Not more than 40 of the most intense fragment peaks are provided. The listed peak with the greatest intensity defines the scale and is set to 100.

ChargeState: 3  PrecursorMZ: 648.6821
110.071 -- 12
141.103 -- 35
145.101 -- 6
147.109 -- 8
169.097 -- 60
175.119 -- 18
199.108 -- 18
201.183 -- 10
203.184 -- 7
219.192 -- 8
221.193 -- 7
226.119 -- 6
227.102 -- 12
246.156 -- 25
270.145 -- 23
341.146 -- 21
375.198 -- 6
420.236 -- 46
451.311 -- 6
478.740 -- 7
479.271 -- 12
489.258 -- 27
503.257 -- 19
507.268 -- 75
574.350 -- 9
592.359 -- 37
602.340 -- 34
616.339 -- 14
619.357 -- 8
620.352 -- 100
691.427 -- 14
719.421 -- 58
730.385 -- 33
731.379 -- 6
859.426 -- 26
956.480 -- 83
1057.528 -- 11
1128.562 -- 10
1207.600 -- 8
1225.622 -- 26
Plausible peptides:
1. [iTRAQ8plex]-DSLVPATPENIQEAR - almost certain
Chemical formula: C76[13C]7H138N23[15N]O29
Theoretical neutral mass: 1943.0267 Da
Share of listed intensity explained: 90%
Cleavages seen: 14 of 14
Neutral mass: 1943.024 Da
Ion assignments: y_1 175.12; y_2 246.16; y_3 375.20; y_4 503.26; y_5 616.34; y_6 730.39; y_7 859.43; y_8 956.48; y_8(2+) 478.74; y_9 1057.53; y_10 1128.56; y_11 1225.62; b_1 420.24; b_2 507.27; b_3 620.35; b_4 719.42; y_11-18 1207.60; b_2-18 489.26; b_3-18 602.34; a_2 479.27; a_3 592.36; a_4 691.43; int. PA-28 141.10; int. PA 169.10; int. TP 199.11; int. PE 227.10; int. PAT 270.15; int. PEN 341.15

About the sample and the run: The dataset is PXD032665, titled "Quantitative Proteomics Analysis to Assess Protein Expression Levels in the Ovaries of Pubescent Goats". Species sampled: Capra hircus. Conditions of this sample: strain: Anhui white goat; material: ovary; itraq mix: prepubertal and pubertal ovaries. Digestion enzyme: trypsin. The mass spectrometer used for acquisition was Q Exactive HF.